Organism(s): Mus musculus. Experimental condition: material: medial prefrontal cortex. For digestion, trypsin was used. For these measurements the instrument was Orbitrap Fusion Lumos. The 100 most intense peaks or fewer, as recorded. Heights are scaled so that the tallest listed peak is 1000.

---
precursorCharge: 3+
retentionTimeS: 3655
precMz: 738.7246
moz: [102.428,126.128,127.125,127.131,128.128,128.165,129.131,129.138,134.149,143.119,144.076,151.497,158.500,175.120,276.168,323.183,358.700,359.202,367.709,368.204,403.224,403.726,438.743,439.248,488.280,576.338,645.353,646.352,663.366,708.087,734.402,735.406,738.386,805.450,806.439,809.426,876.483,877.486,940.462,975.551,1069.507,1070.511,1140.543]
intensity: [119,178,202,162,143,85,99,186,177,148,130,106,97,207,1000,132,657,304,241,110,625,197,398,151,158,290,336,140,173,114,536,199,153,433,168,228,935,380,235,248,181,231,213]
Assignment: [TMTpro]-DGVSAAAVVAEMASFLDTR
Estimated confidence: near certain
Formula: C89[13C]7H157N23[15N]2O32S | Precursor mass error: +8.9 ppm | Explained intensity: 63% | Backbone bonds with an ion: 12 of 18 | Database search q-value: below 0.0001 | Order not shown by the fragments: D1-V3, A13-D17
Annotated peaks:
m/z 126.128: reporter ion
m/z 127.125: reporter ion
m/z 127.131: reporter ion
m/z 128.128: reporter ion
m/z 129.131: reporter ion
m/z 129.138: reporter ion
m/z 134.149: reporter ion
m/z 175.120: y1
m/z 276.168: y2
m/z 576.338: b3
m/z 645.353: b4-H2O
m/z 646.352: b4-H2O isotope
m/z 663.366: b4
m/z 734.402: b5
m/z 735.406: b5 isotope
m/z 805.450: b6
m/z 809.426: y7
m/z 876.483: b7
m/z 877.486: b7 isotope
m/z 940.462: y8
m/z 975.551: b8
m/z 1069.507: y9
m/z 1070.511: y9 isotope
m/z 1140.543: y10